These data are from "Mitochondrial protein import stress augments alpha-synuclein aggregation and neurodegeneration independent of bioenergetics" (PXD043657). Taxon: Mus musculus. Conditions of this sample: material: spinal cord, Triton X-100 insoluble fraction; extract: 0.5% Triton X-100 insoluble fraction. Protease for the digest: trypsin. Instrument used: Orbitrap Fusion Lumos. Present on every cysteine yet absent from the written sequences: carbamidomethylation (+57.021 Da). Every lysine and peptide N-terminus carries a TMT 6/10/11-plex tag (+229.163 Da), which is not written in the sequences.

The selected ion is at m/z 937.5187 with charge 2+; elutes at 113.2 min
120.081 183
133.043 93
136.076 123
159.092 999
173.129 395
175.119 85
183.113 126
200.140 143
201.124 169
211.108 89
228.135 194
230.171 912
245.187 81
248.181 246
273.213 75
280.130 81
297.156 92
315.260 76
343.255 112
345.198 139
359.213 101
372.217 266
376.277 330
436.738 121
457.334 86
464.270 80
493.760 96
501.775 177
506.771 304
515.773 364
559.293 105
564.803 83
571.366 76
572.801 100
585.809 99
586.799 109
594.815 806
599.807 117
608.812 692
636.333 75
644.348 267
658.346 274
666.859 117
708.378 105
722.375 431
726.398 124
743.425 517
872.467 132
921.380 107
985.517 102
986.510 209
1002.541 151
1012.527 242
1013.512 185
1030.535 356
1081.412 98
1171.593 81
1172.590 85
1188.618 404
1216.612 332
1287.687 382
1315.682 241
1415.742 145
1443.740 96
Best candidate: LREDEGTWVQVSLL
Conf.: 99%
Lower-ranked matches: n/a
Modifications: only the fixed ones
Chemical formula: C81[13C]4H137N20[15N]O26
Monoisotopic mass: 1873.0148 Da
Mass error: +4.3 ppm
Bond coverage: 8 of 13
Protein: Myelin-associated glycoprotein (Mag, P20917)
Residues: 189-202
Organism: Mus musculus
Order not fixed by the main ion series: R2-D4, G6-T7, V11-S12
Fragment assignments:
159.092 → immonium W
230.171 → tag ion
608.812 → b8 2+
743.425 → b4
722.375 → b10 2+
1188.618 → a8
173.129 → internal SL-CO
1287.687 → a9
515.773 → b7 2+
1030.535 → b7
1216.612 → b8
506.771 → b7-H2O 2+
658.346 → b9 2+
1012.527 → b7-H2O
1315.682 → b9
228.135 → internal VQ
1013.512 → b7-NH3
201.124 → internal SL
1002.541 → a7
1415.742 → a10
200.140 → internal VQ-CO
872.467 → b5
183.113 → internal SL-H2O
726.398 → b4-NH3
599.807 → b8-H2O 2+
343.255 → b1
1443.740 → b10
245.187 → y2
315.260 → a1